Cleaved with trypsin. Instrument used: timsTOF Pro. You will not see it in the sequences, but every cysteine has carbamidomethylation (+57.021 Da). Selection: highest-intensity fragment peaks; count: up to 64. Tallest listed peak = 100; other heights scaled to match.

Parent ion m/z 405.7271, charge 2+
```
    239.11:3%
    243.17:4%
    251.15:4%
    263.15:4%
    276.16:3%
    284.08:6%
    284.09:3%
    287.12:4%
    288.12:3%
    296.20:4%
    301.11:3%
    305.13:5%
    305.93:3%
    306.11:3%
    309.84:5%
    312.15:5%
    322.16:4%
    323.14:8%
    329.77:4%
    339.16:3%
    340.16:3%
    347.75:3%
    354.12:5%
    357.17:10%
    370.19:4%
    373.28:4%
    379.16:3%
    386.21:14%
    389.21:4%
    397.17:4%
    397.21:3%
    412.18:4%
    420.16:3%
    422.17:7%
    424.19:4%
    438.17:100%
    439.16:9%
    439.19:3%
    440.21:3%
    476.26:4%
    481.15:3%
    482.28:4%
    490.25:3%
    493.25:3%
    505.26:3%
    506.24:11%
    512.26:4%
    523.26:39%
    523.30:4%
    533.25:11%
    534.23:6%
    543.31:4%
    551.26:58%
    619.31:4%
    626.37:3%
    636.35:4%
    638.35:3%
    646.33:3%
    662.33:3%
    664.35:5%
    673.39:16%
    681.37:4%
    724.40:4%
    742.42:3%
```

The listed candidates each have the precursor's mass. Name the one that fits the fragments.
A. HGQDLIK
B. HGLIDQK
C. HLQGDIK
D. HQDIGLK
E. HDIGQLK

Select A (HGQDLIK).

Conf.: firm
Explained peaks:
243.17	y2-17
301.11	internal-GQD
305.13	b3-18
323.14	b3
357.17	internal-QDL
373.28	y3
397.21	parent-17^2
420.16	b4-18
438.17	b4
523.26	a5
533.25	b5-18
534.23	b5-17
551.26	b5
636.35	a6
646.33	b6-18
664.35	b6
673.39	y6